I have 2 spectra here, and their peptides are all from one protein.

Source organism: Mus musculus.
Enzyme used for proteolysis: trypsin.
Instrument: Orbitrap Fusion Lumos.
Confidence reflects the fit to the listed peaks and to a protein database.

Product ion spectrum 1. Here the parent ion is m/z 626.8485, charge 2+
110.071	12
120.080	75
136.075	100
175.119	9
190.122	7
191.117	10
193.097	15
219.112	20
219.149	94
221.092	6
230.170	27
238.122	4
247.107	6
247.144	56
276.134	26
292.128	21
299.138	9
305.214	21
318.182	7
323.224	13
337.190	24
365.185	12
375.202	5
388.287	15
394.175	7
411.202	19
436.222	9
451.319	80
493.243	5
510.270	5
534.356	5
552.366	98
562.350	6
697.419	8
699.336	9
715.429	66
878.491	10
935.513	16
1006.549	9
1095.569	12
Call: VFAGYYTK[TMTpro] (prob. 0.99)
Peak annotations: immonium Y 136.075; y2 552.366; a2 219.149; y1 451.319; immonium F 120.080; y3 715.429; b2 247.144; int(FAG) 276.134; intact tag 305.214; int(AGY) 292.128; int(FA) 219.112; y5 935.513; int(GY-CO) 193.097; int(FA-CO) 191.117; y4 878.491; y6 1006.549; y3-H2O 697.419; b3 318.182; int(GY) 221.092; y2-H2O 534.356; b4 375.202

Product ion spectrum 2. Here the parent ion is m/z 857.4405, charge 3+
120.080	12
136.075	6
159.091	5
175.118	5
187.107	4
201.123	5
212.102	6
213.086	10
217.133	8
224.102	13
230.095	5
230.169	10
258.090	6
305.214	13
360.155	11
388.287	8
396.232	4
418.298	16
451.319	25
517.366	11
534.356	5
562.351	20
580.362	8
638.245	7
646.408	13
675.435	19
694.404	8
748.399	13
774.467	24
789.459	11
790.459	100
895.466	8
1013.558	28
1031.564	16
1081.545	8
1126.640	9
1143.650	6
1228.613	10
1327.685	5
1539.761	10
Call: [TMTpro]-IVEQPC[Carbamidomethyl]PDVFWFPIFSER (prob. 0.99)
Peak annotations: b4 774.467; b1 418.298; intact tag 305.214; y6 748.399; b3 646.408; immonium F 120.080; b2 517.366; y12 1539.761; y9 1228.613; y7 895.466; y8 1081.545; y10 1327.685; y1 175.118; immonium W 159.091

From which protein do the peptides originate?
Procollagen-lysine,2-oxoglutarate 5-dioxygenase 2 (Plod2, Q9R0B9).

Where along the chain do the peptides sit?
IVEQPCPDVFWFPIFSER (557-574), VFAGYYTK (637-644).

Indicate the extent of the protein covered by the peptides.
Of the 737 residues in the protein, the peptides cover 26, or 4%.